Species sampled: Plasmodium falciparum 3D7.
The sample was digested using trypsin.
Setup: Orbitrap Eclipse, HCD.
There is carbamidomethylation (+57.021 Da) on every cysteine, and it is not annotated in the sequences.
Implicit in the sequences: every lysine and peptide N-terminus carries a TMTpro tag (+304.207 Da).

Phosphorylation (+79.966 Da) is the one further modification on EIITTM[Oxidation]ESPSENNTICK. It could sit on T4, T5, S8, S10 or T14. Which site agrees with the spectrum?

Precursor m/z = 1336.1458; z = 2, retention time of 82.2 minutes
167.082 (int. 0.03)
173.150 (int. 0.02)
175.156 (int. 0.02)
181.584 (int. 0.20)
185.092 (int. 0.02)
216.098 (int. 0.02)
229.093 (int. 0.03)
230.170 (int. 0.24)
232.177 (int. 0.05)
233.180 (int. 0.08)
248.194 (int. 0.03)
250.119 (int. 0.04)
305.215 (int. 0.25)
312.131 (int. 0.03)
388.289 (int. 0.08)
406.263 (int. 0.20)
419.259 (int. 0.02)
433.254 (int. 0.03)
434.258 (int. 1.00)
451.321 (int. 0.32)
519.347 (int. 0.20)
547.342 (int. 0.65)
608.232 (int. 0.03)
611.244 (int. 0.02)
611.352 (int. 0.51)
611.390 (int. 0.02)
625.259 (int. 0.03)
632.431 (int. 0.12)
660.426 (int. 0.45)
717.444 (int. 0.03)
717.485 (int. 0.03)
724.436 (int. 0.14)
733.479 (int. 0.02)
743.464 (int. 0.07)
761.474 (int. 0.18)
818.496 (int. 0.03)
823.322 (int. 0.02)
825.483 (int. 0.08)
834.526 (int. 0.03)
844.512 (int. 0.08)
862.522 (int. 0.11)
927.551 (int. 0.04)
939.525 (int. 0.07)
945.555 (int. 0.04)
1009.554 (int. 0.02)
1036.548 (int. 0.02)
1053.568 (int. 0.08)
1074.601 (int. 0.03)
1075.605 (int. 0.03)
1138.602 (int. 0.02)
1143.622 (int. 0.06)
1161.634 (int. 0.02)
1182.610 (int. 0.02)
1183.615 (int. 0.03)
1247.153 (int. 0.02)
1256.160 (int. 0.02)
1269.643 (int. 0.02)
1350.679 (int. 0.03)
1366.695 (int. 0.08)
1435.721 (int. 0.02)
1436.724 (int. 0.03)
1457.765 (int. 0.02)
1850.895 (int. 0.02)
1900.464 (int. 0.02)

The position is S8, as in EIITTM[Oxidation]ES[Phospho]PSENNTICK. Looking at y8 at 1269.643 and y9 at 1366.695, the match is with S8, not with S10. Localization to S8 is in line with b5 at 862.522, b6 at 1009.554 and b7 at 1138.602; localization to T5 is not. b4 at 761.474, b5 at 862.522 and b7 at 1138.602 can be matched with the modification on S8, but not with it on T4.

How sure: 99%
Fragment annotation:
internal PS-H2O: 167.082
internal PS: 185.092
internal NT: 216.098
internal NN: 229.093
cleaved tag: 305.215
a1: 406.263
b1: 434.258
y1: 451.321
a2: 519.347
b2: 547.342
y2: 611.352
a3: 632.431
b3: 660.426
y3: 724.436
a4: 733.479
b4-H2O: 743.464
b4: 761.474
y4: 825.483
a5: 834.526
b5-H2O: 844.512
b5: 862.522
y5: 939.525
b6-CH4SO: 945.555
b6: 1009.554
y6-NH3: 1036.548
y6: 1053.568
b7-CH4SO: 1074.601
b7-CH4SO isotope: 1075.605
b7: 1138.602
y7: 1182.610
y8: 1269.643
y9: 1366.695
y10-H3PO4: 1435.721
y10-H3PO4 isotope: 1436.724